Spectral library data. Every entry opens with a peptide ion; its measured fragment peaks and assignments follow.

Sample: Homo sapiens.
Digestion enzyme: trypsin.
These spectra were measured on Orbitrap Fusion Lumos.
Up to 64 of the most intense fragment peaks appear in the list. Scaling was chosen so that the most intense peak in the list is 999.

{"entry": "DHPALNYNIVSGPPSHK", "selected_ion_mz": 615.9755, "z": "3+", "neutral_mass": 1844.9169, "mz_array": [709.362,925.415,808.425,678.356,819.395,450.245,931.411,563.330,648.309,818.893,183.148,253.092,1096.486,272.175,811.373,807.399,622.329,922.426,867.419,1038.498,702.341,1009.455,565.309,1411.626,211.143,534.267,1061.541,175.118,322.187,830.385,464.222,226.154,810.408,638.350,278.113,797.415,468.255,541.295,816.379,673.332,290.145,255.148,1074.454,159.091,782.909,789.387,716.413,796.911,396.221,1195.560,990.513,751.436,421.183,628.325,921.513,553.964,513.299,725.379,225.098,433.217,463.210,1044.497,790.406,300.171], "intensity_array": [999,733,700,517,465,464,463,410,409,408,403,362,355,349,341,330,309,309,293,284,284,277,266,228,198,174,169,162,160,153,140,138,124,120,117,117,114,106,103,102,102,96,95,95,93,91,87,86,85,84,84,83,83,81,81,79,76,75,74,74,74,73,72,72], "label": ["y7","b8","y8","","","y4-H2O","","","b6","","","b2","","","b7","","y6","","","b9","","","y5","","","b5","","","","","","","","","","y15++","y4","","","int PALNYN","","","","","","","","","int PALN","","","","b4","","y9","","","","a2","","b8++","","",""]}
How sure: firm, 99%

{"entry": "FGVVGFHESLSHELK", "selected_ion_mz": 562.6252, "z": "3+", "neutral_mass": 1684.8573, "mz_array": [770.404,769.904,691.859,642.324,205.097,540.280,942.491,813.447,741.393,260.197,304.166,1079.549,177.102,640.309,613.331,1283.641,147.113,614.321,613.814,259.145,682.854,171.149,342.157,526.299,512.729,683.345,389.241,1123.522,371.230,267.109,696.851,570.270,618.806,761.400,1024.452,760.898,726.397,1279.609,611.798,441.226,924.479,413.231,467.227,554.260,256.166,1013.508,471.200,375.240,597.316,575.787,324.146,285.135,624.807,1226.620,820.361,1137.535,626.312,313.188,796.392,497.743,432.261,995.489,410.684,633.320], "intensity_array": [999,941,925,672,666,491,483,403,332,321,312,308,299,233,168,163,133,132,128,123,112,112,108,107,107,98,95,95,95,93,89,89,88,87,86,85,81,79,78,76,71,68,68,67,65,64,63,63,57,56,55,54,53,53,53,53,52,50,49,49,49,47,46,45], "label": ["y14++ M+1","y14++","y12++","y11++","b2","y9++","y8","y7","y13++","y2","b3","y9","a2","","y5","y11","y1","y10++ M+1","y10++","","y12-H2O++","","int GFH","y4","","y12-NH3++","y3","","y3-H2O","int HE","","","","y14-H2O++ M+1","","y14-H2O++","","","","int VGFH","y8-H2O","","int HESL","","int GVV","","int GFHE","","","","","int FH","","y10","","","","int GVVG","","","","","","y11-H2O++"]}
How sure: firm, 99%

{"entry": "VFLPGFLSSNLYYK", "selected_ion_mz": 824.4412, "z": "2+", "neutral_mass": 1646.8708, "mz_array": [1288.654,247.144,219.149,136.075,874.433,346.124,265.118,644.831,245.076,237.123,459.207,302.150,348.156,788.353,1191.597,987.512,155.081,592.227,380.146,215.139,217.082,358.161,326.171,789.485,298.177,441.196,481.193,409.208,463.183,178.220,427.217,1262.647,806.357,185.091,693.276,705.311,328.114,625.283,560.256,542.249,243.133,509.185,254.149,415.235,391.198,473.245,1375.734,770.338,423.187,429.161,627.384,524.235,235.074,366.165,225.123,247.114,675.260,175.119,449.203,310.176,197.128,610.237,1076.530,211.144], "intensity_array": [999,905,814,611,573,465,427,427,370,366,345,344,310,309,293,271,268,268,263,250,241,238,231,225,224,220,215,205,190,190,186,180,180,177,177,176,173,171,163,158,149,142,140,139,138,135,135,133,132,131,131,130,125,125,124,123,121,118,116,113,112,112,111,108], "label": ["y11","b2","a2","Y immonium","y7","","","y11++","","","","int PGF","","","y10","y8","","","","","","","","","","","","","","","","","","","","","","","","","","","","int FLPG","int NLY","","","","","","","","","","","","","","","y2","","","",""]}
How sure: firm, 99%